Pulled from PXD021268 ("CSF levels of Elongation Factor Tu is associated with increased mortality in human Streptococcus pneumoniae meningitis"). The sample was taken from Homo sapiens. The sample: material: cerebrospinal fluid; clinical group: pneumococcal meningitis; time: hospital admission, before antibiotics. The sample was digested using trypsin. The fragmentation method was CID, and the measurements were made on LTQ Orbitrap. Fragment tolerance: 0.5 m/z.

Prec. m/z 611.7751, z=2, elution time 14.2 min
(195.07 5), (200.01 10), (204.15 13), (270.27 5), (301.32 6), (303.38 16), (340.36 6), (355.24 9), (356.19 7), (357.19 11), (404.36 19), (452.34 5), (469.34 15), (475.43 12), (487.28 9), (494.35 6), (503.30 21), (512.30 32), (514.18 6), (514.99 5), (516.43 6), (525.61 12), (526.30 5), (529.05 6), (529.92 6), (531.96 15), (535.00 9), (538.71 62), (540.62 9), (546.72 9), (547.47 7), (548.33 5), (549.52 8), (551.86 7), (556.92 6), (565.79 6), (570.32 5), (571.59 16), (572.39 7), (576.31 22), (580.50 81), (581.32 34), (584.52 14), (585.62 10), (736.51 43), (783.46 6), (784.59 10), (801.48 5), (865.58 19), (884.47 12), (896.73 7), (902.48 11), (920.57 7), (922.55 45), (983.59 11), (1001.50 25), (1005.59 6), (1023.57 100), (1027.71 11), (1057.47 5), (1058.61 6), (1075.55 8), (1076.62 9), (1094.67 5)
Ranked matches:
  [+57.0215]-AATGEC[+57.0215]TATVGK (about even)
Neutral mass: 1221.536 Da
Peak identities: {"y_2": 204.15, "y_3": 303.38, "y_4": 404.36, "y_5": 475.43, "y_6": 576.31, "y_7": 736.51, "y_8": 865.58, "y_9": 922.55, "y_10": 1023.57, "y_10^2": 512.30, "y_11": 1094.67, "b_3": 301.32, "b_5": 487.28, "b_9": 920.57, "b_11": 1076.62, "y_10-18": 1005.59, "y_10-18^2": 503.30, "b_4-18": 340.36, "b_5-18": 469.34, "b_8-18": 801.48, "b_9-18": 902.48, "b_10-18": 1001.50, "b_11-18": 1058.61}